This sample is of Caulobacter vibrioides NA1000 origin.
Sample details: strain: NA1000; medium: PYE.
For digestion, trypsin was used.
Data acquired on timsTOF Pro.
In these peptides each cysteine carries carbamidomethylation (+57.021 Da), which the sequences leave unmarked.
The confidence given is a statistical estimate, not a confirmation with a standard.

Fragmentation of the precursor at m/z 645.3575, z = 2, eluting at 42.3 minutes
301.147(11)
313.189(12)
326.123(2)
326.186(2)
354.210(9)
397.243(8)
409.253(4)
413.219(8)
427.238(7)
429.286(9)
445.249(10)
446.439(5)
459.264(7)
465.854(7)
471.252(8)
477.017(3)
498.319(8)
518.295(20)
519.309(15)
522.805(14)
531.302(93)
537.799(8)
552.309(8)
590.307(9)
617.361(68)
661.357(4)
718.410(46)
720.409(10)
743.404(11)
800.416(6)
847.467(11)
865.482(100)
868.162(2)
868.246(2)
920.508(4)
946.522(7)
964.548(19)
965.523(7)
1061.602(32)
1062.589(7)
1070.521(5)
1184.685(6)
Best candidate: DLPVFTVGAATAK
Confidence: 99%
Share of listed intensity explained: 63%; Cleavages seen: 6 of 12; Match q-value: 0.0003; Protein match: Uroporphyrinogen-III synthase (CCNA_00071, A0A0H3C5V8); Protein positions: 72-84; Species: Caulobacter vibrioides
Labelled peaks: 445.25 = PVFT internal, 518.30 = y6, 531.30 = y11^2, 617.36 = y7, 718.41 = y8, 847.47 = y9-18, 865.48 = y9, 964.55 = y10, 1061.60 = y11